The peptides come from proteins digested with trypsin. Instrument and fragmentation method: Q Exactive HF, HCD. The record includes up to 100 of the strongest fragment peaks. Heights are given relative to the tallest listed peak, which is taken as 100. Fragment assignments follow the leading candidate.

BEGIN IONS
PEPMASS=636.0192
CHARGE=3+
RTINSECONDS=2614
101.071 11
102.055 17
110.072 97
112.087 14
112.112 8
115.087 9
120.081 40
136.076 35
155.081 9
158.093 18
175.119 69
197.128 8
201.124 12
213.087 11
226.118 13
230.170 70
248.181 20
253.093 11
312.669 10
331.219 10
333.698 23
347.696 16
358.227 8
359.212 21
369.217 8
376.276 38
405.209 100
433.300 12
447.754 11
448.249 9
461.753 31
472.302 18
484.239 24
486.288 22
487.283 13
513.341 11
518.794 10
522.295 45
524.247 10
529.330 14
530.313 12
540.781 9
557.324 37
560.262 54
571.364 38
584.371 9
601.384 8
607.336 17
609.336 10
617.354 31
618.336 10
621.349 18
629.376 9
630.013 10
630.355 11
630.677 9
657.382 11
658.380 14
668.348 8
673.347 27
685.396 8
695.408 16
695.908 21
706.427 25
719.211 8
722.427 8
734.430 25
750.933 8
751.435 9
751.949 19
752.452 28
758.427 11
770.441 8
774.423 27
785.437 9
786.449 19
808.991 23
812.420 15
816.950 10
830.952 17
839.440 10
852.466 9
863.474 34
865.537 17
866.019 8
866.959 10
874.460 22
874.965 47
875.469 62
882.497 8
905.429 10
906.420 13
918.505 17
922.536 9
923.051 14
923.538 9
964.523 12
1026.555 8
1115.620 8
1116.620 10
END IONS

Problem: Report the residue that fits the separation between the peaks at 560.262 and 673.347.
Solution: The gap comes to 113.085. The residue that fits is leucine or isoleucine (L/I), residue mass 113.084.

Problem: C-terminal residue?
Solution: Arginine (R).

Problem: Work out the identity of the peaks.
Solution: 175.119 y1 | 560.262 y5 | 673.347 y6 | 522.295 y9^2 | 668.348 y11^2 | 774.423 y13^2 | 359.212 b1 | 472.302 b2 | 571.364 b3 | 734.430 b4 | 863.474 b5 | 964.523 b6 | 617.354 b8^2 | 722.427 b10^2 | 750.933 b11^2 | 830.952 b12^2 | 158.093 y1-17 | 812.420 y7-17 | 1026.555 y9-17 | 331.219 a1 | 630.013 parent-18^3 | 102.055 immonium E | 112.087 immonium R-17 | 136.076 immonium Y | 230.170 cleaved tag | 751.435 b11^2 M+1

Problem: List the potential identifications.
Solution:
#1 (+229.16)-ELVYETIRLPGC(+57.02)AR | almost certain, 99%